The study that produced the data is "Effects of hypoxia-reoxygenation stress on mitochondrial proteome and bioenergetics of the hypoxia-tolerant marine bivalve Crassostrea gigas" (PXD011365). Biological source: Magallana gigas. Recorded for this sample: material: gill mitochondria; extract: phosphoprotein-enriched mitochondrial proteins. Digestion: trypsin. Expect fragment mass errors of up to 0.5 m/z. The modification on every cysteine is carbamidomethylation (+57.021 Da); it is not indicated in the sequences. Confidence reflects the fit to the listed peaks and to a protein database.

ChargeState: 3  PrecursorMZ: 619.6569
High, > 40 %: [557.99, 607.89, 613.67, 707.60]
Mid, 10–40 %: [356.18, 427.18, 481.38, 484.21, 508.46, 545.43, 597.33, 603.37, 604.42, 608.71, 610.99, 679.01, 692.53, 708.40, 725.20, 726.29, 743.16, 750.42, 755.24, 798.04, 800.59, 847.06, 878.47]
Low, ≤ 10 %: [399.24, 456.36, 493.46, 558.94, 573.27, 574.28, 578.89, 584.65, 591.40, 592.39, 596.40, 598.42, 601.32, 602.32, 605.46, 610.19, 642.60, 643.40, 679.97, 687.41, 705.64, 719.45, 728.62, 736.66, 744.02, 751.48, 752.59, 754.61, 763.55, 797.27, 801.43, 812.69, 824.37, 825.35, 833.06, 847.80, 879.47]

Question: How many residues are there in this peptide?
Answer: It has 16 residues.

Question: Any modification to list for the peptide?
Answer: No reportable modification.

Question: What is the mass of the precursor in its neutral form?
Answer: Neutral mass = 3 × (m/z − 1.00728) = 1855.949 Da.

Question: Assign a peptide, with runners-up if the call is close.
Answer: QEDAGLEVHQFFPLVK
Match probability: 99%

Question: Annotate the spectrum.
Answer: 707.60 (y12^2), 613.67 (p-H2O^3), 557.99 (y9^2), 800.59 (y14^2), 508.46 (y8^2), 679.01 (y11^2), 725.20 (b7-H2O), 743.16 (y13^2 or b7), 750.42 (y6), 484.21 (b5-NH3), 481.38 (b9-H2O^2), 847.06 (b15-H2O^2), 878.47 (y7), 726.29 (b7-H2O M+1), 427.18 (b4-NH3), 603.37 (y5), 456.36 (y4), 751.48 (y6 M+1)

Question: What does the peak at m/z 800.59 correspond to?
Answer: The ion observed at m/z 800.59 is y14^2. It represents the last 14 residues (DAGLEVHQFFPLVK), charge 2+.

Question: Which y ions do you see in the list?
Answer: y4, y5, y6, y7, y8, y9, y11, y12 and y14.

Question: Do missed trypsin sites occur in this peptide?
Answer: Missed sites: 0.

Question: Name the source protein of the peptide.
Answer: Frizzled-7 (CGI_10027131, K1PPN7), residues 60 to 75; the same sequence is also encoded elsewhere (other genes: 4).